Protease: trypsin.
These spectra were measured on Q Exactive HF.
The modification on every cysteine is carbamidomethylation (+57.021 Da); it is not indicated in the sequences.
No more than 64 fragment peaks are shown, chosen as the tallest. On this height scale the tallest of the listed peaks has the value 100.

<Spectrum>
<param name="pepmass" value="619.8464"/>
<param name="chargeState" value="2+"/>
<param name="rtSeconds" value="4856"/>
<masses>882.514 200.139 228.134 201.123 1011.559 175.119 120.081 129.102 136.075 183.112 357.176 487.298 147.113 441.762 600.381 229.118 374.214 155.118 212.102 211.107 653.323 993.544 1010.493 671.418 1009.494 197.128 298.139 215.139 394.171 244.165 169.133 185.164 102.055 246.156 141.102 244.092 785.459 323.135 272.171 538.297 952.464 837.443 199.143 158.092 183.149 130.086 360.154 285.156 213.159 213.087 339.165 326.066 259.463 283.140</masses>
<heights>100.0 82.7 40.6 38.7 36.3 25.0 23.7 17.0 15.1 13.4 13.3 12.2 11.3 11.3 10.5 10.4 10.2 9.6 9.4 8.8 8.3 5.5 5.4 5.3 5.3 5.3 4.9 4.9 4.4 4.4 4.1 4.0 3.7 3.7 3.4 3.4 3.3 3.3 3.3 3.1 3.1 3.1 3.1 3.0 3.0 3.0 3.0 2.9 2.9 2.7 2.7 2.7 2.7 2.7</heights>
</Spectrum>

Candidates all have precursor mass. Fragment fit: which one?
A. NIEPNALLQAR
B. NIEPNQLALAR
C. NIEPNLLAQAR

Answer: A
Matched ions (b and y): 13 for A, 10 for B and 11 for C.

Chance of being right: 99%
Peaks accounted for: 882.514 [y8] | 200.139 [a2] | 228.134 [b2] | 1011.559 [y9] | 175.119 [y1] | 357.176 [b3] | 487.298 [y4] | 441.762 [y8++] | 600.381 [y5] | 374.214 [y3] | 212.102 [internal PN] | 211.107 [b2-NH3] | 993.544 [b9] | 671.418 [y6] | 102.055 [imm(E)] | 246.156 [y2] | 785.459 [y7] | 158.092 [y1-NH3] | 339.165 [b3-H2O] | 283.140 [internal PNA]